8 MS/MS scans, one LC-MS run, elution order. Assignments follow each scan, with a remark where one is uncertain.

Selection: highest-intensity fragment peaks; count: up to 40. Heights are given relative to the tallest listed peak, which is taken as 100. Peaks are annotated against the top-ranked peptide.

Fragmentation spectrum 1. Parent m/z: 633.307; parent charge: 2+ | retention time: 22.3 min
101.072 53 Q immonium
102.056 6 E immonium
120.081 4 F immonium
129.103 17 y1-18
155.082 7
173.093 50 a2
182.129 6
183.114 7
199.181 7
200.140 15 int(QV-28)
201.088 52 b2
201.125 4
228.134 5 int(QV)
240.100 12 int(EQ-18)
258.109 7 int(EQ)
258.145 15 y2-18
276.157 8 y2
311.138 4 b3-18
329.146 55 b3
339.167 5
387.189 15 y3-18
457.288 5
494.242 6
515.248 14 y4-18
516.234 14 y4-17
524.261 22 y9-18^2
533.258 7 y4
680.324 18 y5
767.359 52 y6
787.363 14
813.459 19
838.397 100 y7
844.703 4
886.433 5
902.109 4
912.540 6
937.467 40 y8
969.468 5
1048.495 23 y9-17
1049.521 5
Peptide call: AEQVASFQEEK - 0.99
Cleavages seen: 7 of 10
Peptide ends: one end was not made by the enzyme

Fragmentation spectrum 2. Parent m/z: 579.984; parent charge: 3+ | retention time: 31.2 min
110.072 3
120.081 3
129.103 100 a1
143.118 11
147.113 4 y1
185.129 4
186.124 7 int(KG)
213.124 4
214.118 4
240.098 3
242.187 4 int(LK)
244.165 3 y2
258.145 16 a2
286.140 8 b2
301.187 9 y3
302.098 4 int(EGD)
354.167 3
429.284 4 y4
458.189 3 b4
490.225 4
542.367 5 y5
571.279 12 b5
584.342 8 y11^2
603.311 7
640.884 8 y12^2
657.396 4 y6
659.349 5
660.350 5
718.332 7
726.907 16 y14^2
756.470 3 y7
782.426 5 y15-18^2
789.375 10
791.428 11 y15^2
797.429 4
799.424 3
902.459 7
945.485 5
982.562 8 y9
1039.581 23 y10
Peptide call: [Carbamyl]-LEGDLKGPEVDIKGPK - 0.85
Cleavages seen: 13 of 15

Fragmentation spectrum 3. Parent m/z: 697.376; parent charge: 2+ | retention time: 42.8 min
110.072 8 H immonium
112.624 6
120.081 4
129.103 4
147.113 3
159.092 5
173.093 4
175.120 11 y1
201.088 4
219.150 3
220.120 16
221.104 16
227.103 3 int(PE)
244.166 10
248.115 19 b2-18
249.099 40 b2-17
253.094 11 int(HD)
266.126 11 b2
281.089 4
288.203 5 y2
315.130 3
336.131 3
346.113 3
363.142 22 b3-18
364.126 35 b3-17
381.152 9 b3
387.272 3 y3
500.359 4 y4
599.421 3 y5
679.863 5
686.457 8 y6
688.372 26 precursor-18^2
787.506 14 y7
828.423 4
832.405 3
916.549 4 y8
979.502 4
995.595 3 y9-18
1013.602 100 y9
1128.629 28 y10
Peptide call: QHDPETSVLVLR - 0.99
Cleavages seen: 10 of 11
Peptide ends: one end was not made by the enzyme

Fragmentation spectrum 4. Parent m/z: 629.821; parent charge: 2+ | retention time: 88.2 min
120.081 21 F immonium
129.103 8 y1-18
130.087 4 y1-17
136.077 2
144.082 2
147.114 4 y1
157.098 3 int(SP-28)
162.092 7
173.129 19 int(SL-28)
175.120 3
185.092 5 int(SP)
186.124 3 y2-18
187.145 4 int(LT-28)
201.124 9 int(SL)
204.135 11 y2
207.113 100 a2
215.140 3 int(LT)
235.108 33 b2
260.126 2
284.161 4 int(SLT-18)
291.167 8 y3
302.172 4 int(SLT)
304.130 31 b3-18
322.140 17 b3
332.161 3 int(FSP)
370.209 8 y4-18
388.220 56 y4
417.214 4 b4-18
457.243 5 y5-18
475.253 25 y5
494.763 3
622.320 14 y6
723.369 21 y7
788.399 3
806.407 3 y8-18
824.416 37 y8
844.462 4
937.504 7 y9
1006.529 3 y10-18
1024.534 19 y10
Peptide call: SFSLTTFSPSGK - 0.99
Cleavages seen: 10 of 11
Peptide ends: one end was not made by the enzyme

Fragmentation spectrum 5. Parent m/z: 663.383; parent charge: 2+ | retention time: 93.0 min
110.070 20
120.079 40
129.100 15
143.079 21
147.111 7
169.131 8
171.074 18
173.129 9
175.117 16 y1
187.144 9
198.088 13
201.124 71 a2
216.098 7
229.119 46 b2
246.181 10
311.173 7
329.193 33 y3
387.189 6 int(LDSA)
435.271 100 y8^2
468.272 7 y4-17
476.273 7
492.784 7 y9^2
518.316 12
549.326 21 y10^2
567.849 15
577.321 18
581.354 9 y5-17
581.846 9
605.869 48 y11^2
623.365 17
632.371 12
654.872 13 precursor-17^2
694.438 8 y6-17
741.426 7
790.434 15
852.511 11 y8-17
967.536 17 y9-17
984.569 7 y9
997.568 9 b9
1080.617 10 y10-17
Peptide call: DILDSALLRPGR - 0.99
Cleavages seen: 6 of 11
Peptide ends: one end was not made by the enzyme

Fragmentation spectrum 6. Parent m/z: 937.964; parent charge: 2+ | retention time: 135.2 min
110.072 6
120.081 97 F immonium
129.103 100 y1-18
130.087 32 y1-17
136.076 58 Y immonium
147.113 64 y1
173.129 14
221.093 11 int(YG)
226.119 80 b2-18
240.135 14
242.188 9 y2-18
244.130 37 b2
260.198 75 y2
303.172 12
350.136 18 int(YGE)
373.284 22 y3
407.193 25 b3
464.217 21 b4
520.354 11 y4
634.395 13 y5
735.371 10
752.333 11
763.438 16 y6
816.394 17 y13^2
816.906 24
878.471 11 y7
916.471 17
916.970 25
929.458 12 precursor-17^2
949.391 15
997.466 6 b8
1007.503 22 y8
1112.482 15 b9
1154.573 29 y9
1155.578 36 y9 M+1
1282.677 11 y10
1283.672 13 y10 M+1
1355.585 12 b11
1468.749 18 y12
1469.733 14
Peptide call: [Carbamyl]-SIYGEKFEDENFILK - 0.90
Cleavages seen: 13 of 14

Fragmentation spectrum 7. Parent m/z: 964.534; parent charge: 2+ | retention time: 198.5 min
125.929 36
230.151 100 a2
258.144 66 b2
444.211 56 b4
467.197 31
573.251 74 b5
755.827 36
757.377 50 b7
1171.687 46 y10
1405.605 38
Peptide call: [Carbamidomethyl]-SLADELALVDVLEDKLK - 0.35

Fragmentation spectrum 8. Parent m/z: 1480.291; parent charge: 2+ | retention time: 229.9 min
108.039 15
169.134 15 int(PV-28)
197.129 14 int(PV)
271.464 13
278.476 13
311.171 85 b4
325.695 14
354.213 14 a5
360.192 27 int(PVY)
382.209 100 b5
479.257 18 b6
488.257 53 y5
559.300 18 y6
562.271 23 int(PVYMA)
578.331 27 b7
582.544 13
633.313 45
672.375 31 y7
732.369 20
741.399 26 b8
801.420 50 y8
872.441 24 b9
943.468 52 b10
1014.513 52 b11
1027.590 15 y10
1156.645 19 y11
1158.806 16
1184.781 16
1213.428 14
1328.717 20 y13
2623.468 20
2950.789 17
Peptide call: [Delta:H(2)C(2)]-VGAGAPVYMAAVLEYLTAEILELAGNAAR - 0.90
Cleavages seen: 15 of 28

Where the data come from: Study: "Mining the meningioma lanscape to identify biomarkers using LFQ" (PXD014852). Sample source (organism): Homo sapiens. Digest: trypsin. Fragmentation: HCD; instrument: Q Exactive.